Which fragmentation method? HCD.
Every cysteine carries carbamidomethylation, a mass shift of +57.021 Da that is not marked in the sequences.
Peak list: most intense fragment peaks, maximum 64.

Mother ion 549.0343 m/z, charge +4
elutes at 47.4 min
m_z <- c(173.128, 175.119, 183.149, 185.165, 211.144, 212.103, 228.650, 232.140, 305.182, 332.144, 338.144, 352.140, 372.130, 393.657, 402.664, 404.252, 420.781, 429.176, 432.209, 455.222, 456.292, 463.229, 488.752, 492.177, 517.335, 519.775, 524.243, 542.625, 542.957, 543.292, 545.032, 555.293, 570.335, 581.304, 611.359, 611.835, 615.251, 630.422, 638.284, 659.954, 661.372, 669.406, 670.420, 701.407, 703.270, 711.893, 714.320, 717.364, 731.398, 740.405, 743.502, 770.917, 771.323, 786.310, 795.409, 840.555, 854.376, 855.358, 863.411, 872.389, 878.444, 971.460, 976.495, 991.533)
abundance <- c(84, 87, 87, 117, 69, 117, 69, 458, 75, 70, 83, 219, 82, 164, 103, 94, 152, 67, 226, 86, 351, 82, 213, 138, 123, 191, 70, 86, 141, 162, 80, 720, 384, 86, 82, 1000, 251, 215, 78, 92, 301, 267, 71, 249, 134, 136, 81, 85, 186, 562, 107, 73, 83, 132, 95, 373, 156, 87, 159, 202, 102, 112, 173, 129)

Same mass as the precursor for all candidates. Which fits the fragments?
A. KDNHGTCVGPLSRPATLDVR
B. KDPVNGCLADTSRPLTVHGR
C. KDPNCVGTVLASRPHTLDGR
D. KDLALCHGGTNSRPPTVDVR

Candidate C, KDPNCVGTVLASRPHTLDGR.

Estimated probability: 99%
Annotated peaks:
m/z 611.835: y11^2
m/z 555.293: y10^2
m/z 740.405: y14^2
m/z 232.140: y2
m/z 661.372: y12^2
m/z 615.251: b5
m/z 872.389: b8
m/z 519.775: y9^2
m/z 731.398: y14-H2O^2
m/z 543.292: y5-H2O
m/z 854.376: b8-H2O
m/z 711.893: y13^2
m/z 212.103: int PN
m/z 971.460: b9
m/z 795.409: y7
m/z 175.119: y1
m/z 855.358: b8-NH3
m/z 455.222: b4
m/z 372.130: int PNC
m/z 714.320: b6